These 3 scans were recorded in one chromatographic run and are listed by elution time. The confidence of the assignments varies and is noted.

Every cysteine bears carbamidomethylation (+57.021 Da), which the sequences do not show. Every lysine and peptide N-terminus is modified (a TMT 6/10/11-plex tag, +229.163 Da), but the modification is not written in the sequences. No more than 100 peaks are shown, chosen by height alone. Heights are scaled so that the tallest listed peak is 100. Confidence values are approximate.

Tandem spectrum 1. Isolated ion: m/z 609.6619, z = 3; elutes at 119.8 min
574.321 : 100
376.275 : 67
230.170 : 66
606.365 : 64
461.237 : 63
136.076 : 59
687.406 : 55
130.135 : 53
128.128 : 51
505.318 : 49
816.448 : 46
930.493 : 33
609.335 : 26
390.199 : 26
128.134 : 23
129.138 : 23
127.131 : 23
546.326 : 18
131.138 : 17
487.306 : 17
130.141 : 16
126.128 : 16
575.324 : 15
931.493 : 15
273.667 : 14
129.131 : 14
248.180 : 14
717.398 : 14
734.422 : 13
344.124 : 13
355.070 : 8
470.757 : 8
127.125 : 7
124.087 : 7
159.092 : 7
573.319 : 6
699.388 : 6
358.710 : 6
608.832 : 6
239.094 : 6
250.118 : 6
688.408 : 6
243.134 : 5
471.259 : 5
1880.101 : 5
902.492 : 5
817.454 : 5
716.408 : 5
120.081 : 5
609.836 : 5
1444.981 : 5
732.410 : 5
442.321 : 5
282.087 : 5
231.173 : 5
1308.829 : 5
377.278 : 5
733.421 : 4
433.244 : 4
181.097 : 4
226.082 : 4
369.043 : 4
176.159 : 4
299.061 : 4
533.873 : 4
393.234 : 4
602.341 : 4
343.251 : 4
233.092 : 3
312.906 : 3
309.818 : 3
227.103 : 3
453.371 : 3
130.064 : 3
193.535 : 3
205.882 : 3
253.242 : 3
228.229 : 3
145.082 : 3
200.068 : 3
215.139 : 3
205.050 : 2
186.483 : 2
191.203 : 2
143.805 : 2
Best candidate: CAILENYQTEK
Match confidence: confident, 99%
Theoretical neutral mass: 1825.9650 Da | Backbone bonds with an ion: 10 of 10 | Organism: Homo sapiens
Explained peaks:
574.321	b_3
376.275	y_1
230.170	tag ion
606.365	y_3
461.237	b_2
136.076	imm(Y)
687.406	b_4
130.135	tag reporter
128.128	tag reporter
505.318	y_2
816.448	b_5
930.493	b_6
390.199	b_1
128.134	tag reporter
129.138	tag reporter
127.131	tag reporter
546.326	a_3
131.138	tag reporter
487.306	y_2-H2O
130.141	tag reporter
126.128	tag reporter
575.324	b_3+i
931.493	b_6+i
129.131	tag reporter
717.398	y_4-NH3
734.422	y_4
127.125	tag reporter
358.710	y_4-H2O(2+)
688.408	b_4+i
243.134	internal-LE
902.492	a_6
817.454	b_5+i
716.408	y_4-H2O
231.173	tag ion+i
377.278	y_1+i
433.244	a_2
215.139	internal-LE-CO

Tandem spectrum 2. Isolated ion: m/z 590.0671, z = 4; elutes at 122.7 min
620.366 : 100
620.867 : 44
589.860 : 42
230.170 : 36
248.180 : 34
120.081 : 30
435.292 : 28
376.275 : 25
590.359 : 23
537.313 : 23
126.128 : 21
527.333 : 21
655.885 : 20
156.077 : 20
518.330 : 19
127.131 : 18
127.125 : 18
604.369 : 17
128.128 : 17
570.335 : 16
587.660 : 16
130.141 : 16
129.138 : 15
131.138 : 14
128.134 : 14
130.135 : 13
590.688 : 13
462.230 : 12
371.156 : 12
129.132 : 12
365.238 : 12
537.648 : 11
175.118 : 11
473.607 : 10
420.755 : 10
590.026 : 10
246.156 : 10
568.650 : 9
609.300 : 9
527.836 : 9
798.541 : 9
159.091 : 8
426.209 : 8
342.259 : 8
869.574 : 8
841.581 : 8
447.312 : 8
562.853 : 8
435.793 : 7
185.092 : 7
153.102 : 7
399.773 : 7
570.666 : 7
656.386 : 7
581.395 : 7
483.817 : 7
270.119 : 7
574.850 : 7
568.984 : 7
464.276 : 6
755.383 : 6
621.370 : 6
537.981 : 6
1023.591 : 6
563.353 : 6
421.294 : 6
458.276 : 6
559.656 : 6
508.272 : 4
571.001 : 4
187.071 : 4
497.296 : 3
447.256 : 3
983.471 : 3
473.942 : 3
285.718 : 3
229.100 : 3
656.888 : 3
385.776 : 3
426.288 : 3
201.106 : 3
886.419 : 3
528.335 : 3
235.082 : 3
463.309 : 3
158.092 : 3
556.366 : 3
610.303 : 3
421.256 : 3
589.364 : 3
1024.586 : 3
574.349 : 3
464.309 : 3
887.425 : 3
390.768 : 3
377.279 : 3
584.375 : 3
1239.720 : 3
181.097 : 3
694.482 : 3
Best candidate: RVIISAPSADAPM[+15.9949]FVMGVNH
Match confidence: tentative, 55%
Other possibilities: RVIISAPSADAPMFVM[+15.9949]GVNH, doubtful, 30%
Organism: Homo sapiens
Explained peaks under the best match:
620.366	b_10(2+)
620.867	b_10(2+)+i
230.170	tag ion
120.081	imm(F)
435.292	b_6(2+)
126.128	tag reporter
527.333	b_8(2+)
655.885	b_11(2+)
156.077	y_1
518.330	b_8-H2O(2+)
127.131	tag reporter
127.125	tag reporter
128.128	tag reporter
130.141	tag reporter
129.138	tag reporter
131.138	tag reporter
128.134	tag reporter
130.135	tag reporter
371.156	internal-PSAD
129.132	tag reporter
527.836	b_8(2+)+i
798.541	b_5
426.209	y_4
869.574	b_6
841.581	a_6
562.853	b_9(2+)
435.793	b_6(2+)+i
185.092	internal-PS
399.773	b_5(2+)
656.386	b_11(2+)+i
581.395	b_3-NH3
483.817	b_7(2+)
270.119	y_2
621.370	b_10(2+)+2i
563.353	b_9(2+)+i
187.071	internal-AD
983.471	y_9-CH4SO
656.888	b_11(2+)+2i
426.288	b_6-H2O(2+)
886.419	y_8-CH4SO
528.335	b_8(2+)+2i
887.425	y_8-CH4SO+i
390.768	b_5-H2O(2+)
1239.720	b_10
694.482	b_4-NH3

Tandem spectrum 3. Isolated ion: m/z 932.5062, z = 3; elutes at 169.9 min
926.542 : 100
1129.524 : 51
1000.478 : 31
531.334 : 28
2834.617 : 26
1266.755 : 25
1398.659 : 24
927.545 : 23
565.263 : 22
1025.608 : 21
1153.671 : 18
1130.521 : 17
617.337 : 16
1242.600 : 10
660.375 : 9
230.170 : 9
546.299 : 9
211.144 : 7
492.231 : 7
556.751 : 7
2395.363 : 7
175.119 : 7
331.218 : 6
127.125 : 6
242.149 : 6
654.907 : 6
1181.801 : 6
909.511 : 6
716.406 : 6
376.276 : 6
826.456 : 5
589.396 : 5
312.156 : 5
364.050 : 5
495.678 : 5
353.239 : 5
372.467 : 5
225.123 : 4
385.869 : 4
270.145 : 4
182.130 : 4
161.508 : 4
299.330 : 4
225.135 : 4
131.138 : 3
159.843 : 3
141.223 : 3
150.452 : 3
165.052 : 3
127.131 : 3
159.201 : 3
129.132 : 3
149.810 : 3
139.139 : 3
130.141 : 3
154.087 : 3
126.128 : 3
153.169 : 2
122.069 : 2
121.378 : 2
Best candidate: TSIEDQD[-18.0106]ELSSLLQVPLVAGTVNR
Match confidence: tentative, 45%
Other possibilities: TSIED[-18.0106]QDELSSLLQVPLVAGTVNR, tentative, 40%
Organism: Homo sapiens
Explained peaks under the best match:
926.542	y_9
1129.524	b_8
1000.478	b_7
531.334	b_3
1266.755	y_12
1398.659	b_11-H2O
927.545	y_9+i
1025.608	y_10
1153.671	y_11
1130.521	b_8+i
617.337	y_6
1242.600	b_9
660.375	b_4
230.170	tag ion
546.299	y_5
211.144	internal-PL
175.119	y_1
331.218	b_1
127.125	tag reporter
242.149	internal-LQ
909.511	y_9-NH3
716.406	y_7
131.138	tag reporter
127.131	tag reporter
129.132	tag reporter
130.141	tag reporter
126.128	tag reporter

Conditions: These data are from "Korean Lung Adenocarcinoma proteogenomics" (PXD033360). The sample was taken from Homo sapiens. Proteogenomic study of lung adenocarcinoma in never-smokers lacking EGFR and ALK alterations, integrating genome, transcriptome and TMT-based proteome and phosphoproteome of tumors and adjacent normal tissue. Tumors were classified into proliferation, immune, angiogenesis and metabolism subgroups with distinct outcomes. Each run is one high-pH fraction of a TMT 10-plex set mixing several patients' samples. Sample conditions: material: lung tissue; clinical group: never-smoker lung adenocarcinoma without EGFR or ALK alteration; extract: tryptic peptides, high-pH reversed-phase fraction, global proteome; fraction: 12. Digestion: trypsin. Fragmentation was carried out by HCD, with Q Exactive as the instrument.